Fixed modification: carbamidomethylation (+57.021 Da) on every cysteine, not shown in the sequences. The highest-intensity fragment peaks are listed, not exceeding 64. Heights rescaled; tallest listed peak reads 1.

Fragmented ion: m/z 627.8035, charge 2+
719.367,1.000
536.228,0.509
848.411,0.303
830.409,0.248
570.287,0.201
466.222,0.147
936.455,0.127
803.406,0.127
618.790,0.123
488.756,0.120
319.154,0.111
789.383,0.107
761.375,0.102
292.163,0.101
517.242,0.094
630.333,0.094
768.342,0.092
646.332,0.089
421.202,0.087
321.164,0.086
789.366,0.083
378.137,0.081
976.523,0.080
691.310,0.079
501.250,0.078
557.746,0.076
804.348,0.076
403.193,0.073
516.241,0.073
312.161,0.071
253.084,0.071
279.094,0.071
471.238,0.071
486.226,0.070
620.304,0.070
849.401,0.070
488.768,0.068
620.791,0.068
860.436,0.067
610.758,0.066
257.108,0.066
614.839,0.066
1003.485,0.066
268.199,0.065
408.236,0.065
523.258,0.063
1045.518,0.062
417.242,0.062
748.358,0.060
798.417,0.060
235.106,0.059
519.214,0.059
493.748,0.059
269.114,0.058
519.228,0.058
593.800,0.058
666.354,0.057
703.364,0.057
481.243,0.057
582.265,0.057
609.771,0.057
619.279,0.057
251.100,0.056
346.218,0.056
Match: DYKEPGVFN[Deamidated]GK, 85%; or something unlisted, 15%
Error: -0.3 ppm
Intensity explained: 55%
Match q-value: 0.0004
Source protein: Flavin-containing monooxygenase 3 (FMO3, P31513)
Location: 175-185
Protein's organism: Homo sapiens
Measured neutral mass: 1253.592 Da
Assigned peaks: 719.367 -> y7, 536.228 -> b4, 848.411 -> y8, 830.409 -> y8-18, 570.287 -> y10^2+, 466.222 -> y4, 936.455 -> b8, 618.790 -> precursor-18^2+, 488.756 -> y9^2+, 319.154 -> y3, 789.383 -> b7, 761.375 -> a7, 292.163 -> int(YK), 517.242 -> b9-18^2+, 976.523 -> y9, 516.241 -> int(PGVFN[Deamidated]), 279.094 -> b2, 519.214 -> b4-17, 619.279 -> precursor-17^2+, 251.100 -> a2

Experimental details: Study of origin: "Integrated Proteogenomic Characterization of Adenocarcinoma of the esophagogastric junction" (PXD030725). Species sampled: Homo sapiens. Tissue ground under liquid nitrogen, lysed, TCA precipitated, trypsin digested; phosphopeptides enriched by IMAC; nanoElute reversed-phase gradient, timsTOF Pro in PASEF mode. Sample conditions: material: esophagogastric junction tissue. Enzyme: trypsin.